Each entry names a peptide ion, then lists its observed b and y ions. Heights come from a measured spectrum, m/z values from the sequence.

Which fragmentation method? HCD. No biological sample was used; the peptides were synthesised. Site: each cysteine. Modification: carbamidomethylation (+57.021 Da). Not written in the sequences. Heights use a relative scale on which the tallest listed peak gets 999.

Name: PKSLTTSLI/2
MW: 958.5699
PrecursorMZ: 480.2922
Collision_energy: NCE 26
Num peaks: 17
132.1019 710 y1
226.1550 129 b2
245.1860 357 y2
313.1870 35 b3
314.6869 7 b6^2+
332.2180 53 y3
358.2029 153 b7^2+
414.7449 240 b8^2+
426.2711 97 b4
433.2657 38 y4
527.3188 121 b5
534.3134 39 y5
628.3665 156 b6
715.3985 860 b7
734.4294 8 y7
828.4825 999 b8
862.5244 54 y8

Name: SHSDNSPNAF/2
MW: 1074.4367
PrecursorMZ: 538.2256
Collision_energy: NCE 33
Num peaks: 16
166.0863 601 y1
225.0982 361 b2
237.1234 213 y2
312.1302 83 b3
314.6197 36 b6^2+
351.1663 11 y3
363.1461 60 b7^2+
420.1675 69 b8^2+
427.1572 91 b4
448.2191 81 y4
455.6861 123 b9^2+
541.2001 250 b5
628.2321 999 b6
725.2849 26 b7
839.3278 595 b8
910.3649 186 b9

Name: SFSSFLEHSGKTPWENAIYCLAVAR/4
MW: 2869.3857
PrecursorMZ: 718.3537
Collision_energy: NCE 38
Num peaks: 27
175.1190 258 y1
235.1077 338 b2
246.1561 131 y2
322.1397 137 b3
345.2245 193 y3
416.2616 495 y4
426.7234 32 y7^2+
529.3456 456 y5
604.2908 11 b11^2+
669.3243 14 b6
689.3763 617 y6
703.3409 17 b13^2+
796.3806 19 b14^2+
852.4396 999 y7
917.9234 20 b16^2+
935.4258 44 b8
953.4420 50 b17^2+
965.5237 228 y8
1022.4578 27 b9
1036.5608 95 y9
1037.0204 19 y18^2+
1079.4792 17 b10
1150.6038 93 y10
1207.5742 25 b11
1279.6464 58 y11
1308.6219 19 b12
1562.7784 51 y13

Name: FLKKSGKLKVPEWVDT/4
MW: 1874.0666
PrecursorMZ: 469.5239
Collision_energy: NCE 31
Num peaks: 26
120.0655 999 y1
235.0925 228 y2
261.1598 137 b2
302.6945 14 b5^2+
377.2534 271 b10^3+
389.2547 31 b3
395.2527 103 b7^2+
409.6043 52 b11^3+
451.7947 42 b8^2+
452.6185 235 b12^3+
514.6450 726 b13^3+
515.8422 167 b9^2+
517.3497 53 b4
547.6677 253 b14^3+
565.3764 365 b10^2+
576.6733 30 y15^3+
586.0101 304 b15^3+
604.3817 46 b5
613.9028 37 b11^2+
661.4032 21 b6
678.4241 559 b12^2+
771.4637 730 b13^2+
789.4981 28 b7
820.9980 37 b14^2+
902.5822 34 b8
1129.7456 47 b10

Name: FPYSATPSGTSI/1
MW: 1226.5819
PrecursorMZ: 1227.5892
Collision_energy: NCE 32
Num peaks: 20
132.1019 5 y1
219.1339 43 y2
245.1284 136 b2
377.2031 18 y4
408.1918 109 b3
464.2351 53 y5
495.2238 105 b4
561.2878 999 y6
566.2609 121 b5
662.3356 231 y7
667.3086 219 b6
733.3727 15 y8
764.3614 14 b7
820.4047 14 y9
851.3934 22 b8
908.4149 14 b9
983.4680 5 y10
1009.4625 27 b10
1080.5208 30 y11
1096.4945 15 b11

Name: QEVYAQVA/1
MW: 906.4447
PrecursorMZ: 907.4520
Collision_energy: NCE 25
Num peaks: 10
258.1085 257 b2
317.1819 142 y3
357.1768 665 b3
388.2191 64 y4
520.2402 377 b4
551.2824 178 y5
591.2773 651 b5
650.3508 83 y6
719.3359 999 b6
818.4043 916 b7

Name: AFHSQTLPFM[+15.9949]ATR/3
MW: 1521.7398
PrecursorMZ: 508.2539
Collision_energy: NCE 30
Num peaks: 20
175.1190 53 y1
219.1128 5 b2
247.6232 4 y4^2+
276.1666 23 y2
286.1348 7 b5^2+
321.1574 10 y5^2+
336.6586 61 b6^2+
347.2037 124 y3
356.1717 102 b3
369.6838 680 y6^2+
393.2007 14 b7^2+
426.2258 7 y7^2+
441.7271 10 b8^2+
443.2037 52 b4
494.2391 226 y4
571.2623 119 b5
641.3076 241 y5
672.3100 462 b6
738.3604 999 y6
785.3940 98 b7